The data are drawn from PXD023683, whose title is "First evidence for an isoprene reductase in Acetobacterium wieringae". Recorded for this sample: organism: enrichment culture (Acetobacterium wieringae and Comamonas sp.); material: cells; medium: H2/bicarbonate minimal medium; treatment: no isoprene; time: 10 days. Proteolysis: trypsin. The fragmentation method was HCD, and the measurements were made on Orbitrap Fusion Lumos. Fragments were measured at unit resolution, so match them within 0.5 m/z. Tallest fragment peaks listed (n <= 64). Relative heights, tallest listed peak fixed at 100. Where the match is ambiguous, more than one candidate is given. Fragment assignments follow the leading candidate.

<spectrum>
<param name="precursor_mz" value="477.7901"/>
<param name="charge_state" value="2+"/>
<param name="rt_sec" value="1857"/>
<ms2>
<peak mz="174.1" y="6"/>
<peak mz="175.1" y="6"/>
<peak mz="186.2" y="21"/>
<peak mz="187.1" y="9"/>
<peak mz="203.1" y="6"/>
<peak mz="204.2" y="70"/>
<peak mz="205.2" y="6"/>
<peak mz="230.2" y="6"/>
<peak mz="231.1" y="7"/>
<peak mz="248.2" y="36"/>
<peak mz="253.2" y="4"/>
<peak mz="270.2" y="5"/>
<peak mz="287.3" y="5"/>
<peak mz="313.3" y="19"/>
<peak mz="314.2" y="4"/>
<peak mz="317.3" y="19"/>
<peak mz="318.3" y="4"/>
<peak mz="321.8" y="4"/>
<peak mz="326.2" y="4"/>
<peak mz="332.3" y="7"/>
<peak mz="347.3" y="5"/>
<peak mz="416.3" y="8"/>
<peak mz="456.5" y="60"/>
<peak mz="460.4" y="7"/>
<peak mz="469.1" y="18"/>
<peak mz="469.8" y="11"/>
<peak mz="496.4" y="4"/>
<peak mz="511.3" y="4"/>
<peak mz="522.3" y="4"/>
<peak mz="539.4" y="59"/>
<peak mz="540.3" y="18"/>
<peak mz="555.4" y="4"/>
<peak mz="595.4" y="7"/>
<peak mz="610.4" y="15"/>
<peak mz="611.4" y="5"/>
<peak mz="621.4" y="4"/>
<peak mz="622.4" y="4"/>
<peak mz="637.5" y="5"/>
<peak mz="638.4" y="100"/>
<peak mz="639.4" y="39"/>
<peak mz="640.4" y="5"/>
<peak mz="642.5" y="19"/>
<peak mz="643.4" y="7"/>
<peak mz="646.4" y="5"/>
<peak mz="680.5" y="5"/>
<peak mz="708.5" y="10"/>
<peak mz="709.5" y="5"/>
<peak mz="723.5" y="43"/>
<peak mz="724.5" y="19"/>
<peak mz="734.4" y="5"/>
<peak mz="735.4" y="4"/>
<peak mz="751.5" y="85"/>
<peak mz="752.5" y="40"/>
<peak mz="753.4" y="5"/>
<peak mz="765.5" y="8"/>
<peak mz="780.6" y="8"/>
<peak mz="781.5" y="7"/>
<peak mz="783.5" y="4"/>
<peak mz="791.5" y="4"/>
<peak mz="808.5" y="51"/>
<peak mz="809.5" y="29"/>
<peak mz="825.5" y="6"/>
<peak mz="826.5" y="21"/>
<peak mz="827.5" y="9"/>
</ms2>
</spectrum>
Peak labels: 186.2 [y2-H2O]; 204.2 [y2]; 313.3 [b2]; 317.3 [y3]; 416.3 [y4]; 469.1 [parent-H2O++]; 511.3 [a4]; 522.3 [b4-NH3]; 539.4 [b4]; 540.3 [b4 iso1]; 610.4 [a5]; 621.4 [b5-NH3]; 638.4 [b5]; 639.4 [b5 iso1]; 642.5 [y6]; 643.4 [y6 iso1]; 734.4 [b6-NH3]; 751.5 [b6]; 752.5 [b6 iso1]; 780.6 [y7-H2O or a7]; 791.5 [b7-NH3]; 808.5 [b7]; 809.5 [b7 iso1]
Hits:
- (+43.01)-LRPEVLGK (very likely)
Mods: carbamylation on the N-terminus
Elemental formula: C42H75N13O12
Theoretical neutral mass: 953.5658 Da
Error: -0.2 ppm
Bonds covered: 5 of 7
Stretches of unproven order: L1-R2, P3-E4